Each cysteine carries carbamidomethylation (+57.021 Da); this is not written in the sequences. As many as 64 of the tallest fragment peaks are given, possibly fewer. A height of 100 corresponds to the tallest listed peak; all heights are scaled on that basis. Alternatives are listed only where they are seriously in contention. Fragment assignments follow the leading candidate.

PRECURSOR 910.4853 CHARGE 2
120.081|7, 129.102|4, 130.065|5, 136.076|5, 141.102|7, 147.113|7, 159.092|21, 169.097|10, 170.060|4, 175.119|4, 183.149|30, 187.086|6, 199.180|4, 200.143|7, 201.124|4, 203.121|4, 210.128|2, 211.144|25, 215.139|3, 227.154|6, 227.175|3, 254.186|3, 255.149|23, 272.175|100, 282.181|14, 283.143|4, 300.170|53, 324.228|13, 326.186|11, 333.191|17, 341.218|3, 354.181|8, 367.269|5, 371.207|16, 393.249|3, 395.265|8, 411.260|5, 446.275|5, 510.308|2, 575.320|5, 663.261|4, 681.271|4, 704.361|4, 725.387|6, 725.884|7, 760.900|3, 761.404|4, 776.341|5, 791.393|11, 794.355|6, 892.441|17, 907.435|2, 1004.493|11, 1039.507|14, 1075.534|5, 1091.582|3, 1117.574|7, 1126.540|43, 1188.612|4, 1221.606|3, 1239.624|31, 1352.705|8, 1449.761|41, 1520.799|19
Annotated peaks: none
First choice: unknown

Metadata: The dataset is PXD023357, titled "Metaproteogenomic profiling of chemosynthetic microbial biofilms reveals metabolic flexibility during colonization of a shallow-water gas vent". Proteins extracted in Laemmli buffer with DTT, sonication, 95 °C, then urea; SDS-PAGE in-gel tryptic digest; label-free nanoLC-MS/MS on C18 with Q Exactive HF, data-dependent top-20 HCD; X!Tandem search against metagenomes. Sample details: organism: microbial mat metagenome (Epsilon- and Gammaproteobacteria); material: filamentous microbial biofilm; setting: shallow-water marine gas vent, about 3 m depth; extract: total protein, Laemmli buffer and urea, in-gel trypsin digest; method: label-free nanoLC-MS/MS, C18, Q Exactive HF, data-dependent acquisition. The sample was digested using trypsin.